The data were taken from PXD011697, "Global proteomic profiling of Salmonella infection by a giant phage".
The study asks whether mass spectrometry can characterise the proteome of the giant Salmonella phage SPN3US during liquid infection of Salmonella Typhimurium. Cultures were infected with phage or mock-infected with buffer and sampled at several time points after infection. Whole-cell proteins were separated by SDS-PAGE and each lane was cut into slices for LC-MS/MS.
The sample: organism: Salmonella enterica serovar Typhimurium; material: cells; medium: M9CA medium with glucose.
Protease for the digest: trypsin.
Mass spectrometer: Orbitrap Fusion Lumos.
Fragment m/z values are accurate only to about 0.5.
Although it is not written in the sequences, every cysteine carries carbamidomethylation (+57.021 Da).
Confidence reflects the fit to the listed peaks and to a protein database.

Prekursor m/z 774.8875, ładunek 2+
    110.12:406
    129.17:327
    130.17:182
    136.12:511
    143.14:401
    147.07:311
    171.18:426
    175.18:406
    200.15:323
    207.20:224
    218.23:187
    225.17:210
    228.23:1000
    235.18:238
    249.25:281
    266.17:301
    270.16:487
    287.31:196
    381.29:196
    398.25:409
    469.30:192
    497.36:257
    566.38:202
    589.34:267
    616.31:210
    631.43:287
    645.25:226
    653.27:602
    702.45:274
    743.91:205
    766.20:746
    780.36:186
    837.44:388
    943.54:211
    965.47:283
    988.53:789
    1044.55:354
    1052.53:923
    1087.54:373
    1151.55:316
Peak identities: 143.14 a2; 171.18 b2; 175.18 y1; 270.16 b3; 381.29 b4-17; 398.25 b4; 469.30 a5; 497.36 b5; 566.38 b6-18 or y4; 631.43 y11-18(2+); 653.27 y5; 766.20 precursor-18(2+); 837.44 y7; 965.47 y8; 1052.53 y9; 1151.55 y10
Possible peptides: {"GIVQVSQAISEM[Oxidation]DR": "almost certain"}
Monoisotopic mass: 1547.7614 Da
Explained intensity: 46%
Bond coverage: 8 of 13
Precursor neutral mass: 1547.760 Da
Order not shown by the fragments: G1-I2, A8-I9, S10-D13